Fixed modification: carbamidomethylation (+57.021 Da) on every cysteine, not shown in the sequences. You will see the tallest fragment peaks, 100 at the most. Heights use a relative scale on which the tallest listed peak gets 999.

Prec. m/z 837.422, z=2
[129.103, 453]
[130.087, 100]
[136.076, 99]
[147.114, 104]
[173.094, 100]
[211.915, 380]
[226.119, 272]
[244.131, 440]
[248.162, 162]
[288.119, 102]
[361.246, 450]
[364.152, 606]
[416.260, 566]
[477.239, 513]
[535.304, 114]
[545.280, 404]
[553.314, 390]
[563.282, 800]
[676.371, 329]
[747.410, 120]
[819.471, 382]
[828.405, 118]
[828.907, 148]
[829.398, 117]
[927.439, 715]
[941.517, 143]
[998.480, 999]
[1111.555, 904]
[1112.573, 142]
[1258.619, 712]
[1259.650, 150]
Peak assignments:
m/z 147.114: y1
m/z 248.162: y2
m/z 416.260: y4
m/z 553.314: y5
m/z 927.439: y9
m/z 998.480: y10
m/z 1111.555: y11
m/z 1258.619: y12
m/z 173.094: b2
m/z 288.119: b3
m/z 563.282: b5
m/z 676.371: b6
m/z 747.410: b7
m/z 129.103: y1-H2O
m/z 130.087: y1-NH3
m/z 535.304: y5-H2O
m/z 545.280: b5-H2O
m/z 828.907: precursor-NH3++
m/z 244.131: int(DK)
Best candidate: TADKFIAGMADHPATK
How sure: high, 99%
Not ruled out: n/a
Bond coverage: 10 of 15
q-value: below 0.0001
Protein: UPF0173 metal-dependent hydrolase BruAb2_0628 (BruAb2_0628, Q577Z5)
Species: Brucella abortus
Precursor neutral mass: 1672.829 Da
Order not fixed by the main ion series: T1-A2, G8-D11, P13-A14

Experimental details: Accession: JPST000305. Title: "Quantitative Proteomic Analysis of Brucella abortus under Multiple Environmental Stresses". The sample was sourced from Brucella abortus. Sample details: strain: 104-M; material: cells. The sample was digested using trypsin. MS/MS acquired on Q Exactive.